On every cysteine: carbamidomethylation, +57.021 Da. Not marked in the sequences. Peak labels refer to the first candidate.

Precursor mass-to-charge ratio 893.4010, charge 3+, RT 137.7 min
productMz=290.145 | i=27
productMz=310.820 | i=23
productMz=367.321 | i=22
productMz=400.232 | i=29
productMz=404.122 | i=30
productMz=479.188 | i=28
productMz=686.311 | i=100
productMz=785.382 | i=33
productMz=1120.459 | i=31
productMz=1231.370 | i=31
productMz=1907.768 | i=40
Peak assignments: {"y5": 686.311, "y6": 785.382, "b3": 404.122}
Possible peptides:
  CQDMIMTELTNAGDDVVVFYNDK, 0.60
Observed mass: 2677.181 Da

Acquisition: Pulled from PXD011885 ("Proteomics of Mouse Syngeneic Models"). Sampled organism(s): Mus musculus. Proteolysis: trypsin. Spectra from Q Exactive, fragmentation method HCD.